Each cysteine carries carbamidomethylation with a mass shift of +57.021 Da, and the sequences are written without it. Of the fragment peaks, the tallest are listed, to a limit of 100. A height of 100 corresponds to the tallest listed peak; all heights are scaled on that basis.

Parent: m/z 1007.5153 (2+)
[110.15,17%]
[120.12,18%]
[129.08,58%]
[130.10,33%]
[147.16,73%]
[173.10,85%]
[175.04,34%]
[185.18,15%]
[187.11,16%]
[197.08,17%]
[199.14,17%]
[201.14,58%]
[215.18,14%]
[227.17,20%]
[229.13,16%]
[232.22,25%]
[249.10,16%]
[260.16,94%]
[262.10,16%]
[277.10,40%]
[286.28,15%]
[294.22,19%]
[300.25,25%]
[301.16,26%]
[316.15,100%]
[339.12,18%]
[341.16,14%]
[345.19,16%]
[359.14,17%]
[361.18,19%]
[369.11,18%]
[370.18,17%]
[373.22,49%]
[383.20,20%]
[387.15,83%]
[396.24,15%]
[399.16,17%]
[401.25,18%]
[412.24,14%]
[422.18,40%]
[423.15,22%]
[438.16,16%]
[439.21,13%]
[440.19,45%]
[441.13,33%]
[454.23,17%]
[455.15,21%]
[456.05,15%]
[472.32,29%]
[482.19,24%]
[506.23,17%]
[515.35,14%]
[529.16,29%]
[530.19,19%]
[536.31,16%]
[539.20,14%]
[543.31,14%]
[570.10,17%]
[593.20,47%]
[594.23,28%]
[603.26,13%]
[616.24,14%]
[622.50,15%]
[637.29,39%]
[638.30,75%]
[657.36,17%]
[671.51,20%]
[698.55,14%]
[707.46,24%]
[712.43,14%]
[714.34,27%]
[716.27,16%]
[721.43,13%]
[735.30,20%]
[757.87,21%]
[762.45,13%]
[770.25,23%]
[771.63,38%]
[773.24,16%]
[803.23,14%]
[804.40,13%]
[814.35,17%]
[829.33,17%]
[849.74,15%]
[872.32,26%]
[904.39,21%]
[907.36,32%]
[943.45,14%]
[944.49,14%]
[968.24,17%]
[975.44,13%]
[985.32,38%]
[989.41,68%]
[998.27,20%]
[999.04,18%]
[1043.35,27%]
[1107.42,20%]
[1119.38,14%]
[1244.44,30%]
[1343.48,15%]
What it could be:
- TVDALGNVHYDDNQVILK 99%
Molecular formula: C88H140N24O30
Monoisotopic mass: 2013.0167 Da
Mass error: -0.3 ppm
Share of listed intensity explained: 37%
Neutral mass: 2013.016 Da
Order not shown by the fragments: T1-V2, G6-V8, N13-Q14
What each peak is:
  110.15 imm. H
  129.08 y1-H2O
  147.16 y1
  173.10 a2
  201.14 b2
  260.16 y2
  316.15 b3
  359.14 a4
  369.11 b4-H2O
  373.22 y3
  387.15 b4
  454.23 y4-H2O or b9^2+
  472.32 y4
  482.19 b5-H2O
  539.20 b6-H2O
  593.20 b11^2+
  714.34 y6
  757.87 y13^2+
  770.25 b8
  814.35 y14^2+
  829.33 y7
  907.36 b9 or y16^2+
  944.49 y8
  1107.42 y9

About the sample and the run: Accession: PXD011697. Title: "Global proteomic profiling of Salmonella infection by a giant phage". The biological source of the sample is Salmonella phage SPN3US. Sample conditions: material: cells; medium: M9CA medium with glucose. Proteolytic enzyme: trypsin. Spectra from Orbitrap Fusion Lumos. MS2 resolution: low (0.5 m/z tolerance).